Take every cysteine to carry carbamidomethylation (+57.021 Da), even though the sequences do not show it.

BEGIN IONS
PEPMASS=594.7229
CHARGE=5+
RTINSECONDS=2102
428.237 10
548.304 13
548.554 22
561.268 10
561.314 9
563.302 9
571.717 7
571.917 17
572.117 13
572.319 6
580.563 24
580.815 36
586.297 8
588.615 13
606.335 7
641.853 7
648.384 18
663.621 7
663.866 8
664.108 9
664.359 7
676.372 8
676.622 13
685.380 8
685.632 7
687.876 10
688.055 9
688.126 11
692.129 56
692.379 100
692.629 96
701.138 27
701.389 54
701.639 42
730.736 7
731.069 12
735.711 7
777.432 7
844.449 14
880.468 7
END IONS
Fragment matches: 428.237 (b11³⁺); 563.302 (y14³⁺); 571.717 (y24⁵⁺); 571.917 (y24⁵⁺+i); 572.117 (y24⁵⁺+2i); 572.319 (y24⁵⁺+3i); 606.335 (b10²⁺); 641.853 (b11²⁺); 844.449 (y14²⁺)
Best candidate: DNRTRKTNPKAPDFVRKDDRAVALW
Probability: 60%
Next best: none in contention

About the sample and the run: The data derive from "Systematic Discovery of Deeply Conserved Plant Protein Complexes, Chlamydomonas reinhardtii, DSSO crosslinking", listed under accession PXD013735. The sample is from Chlamydomonas reinhardtii. Experimental condition: run type: fraction series; strain: UTEX 90; material: whole-cell native extract; treatment: DSSO crosslinking (0.5 mM, 1 hour); extract: size exclusion chromatography fraction of native extract; fraction: SEC fraction 15. The proteins underwent chymotrypsin digestion. Acquisition details: instrument Orbitrap Fusion Lumos, fragmentation CID.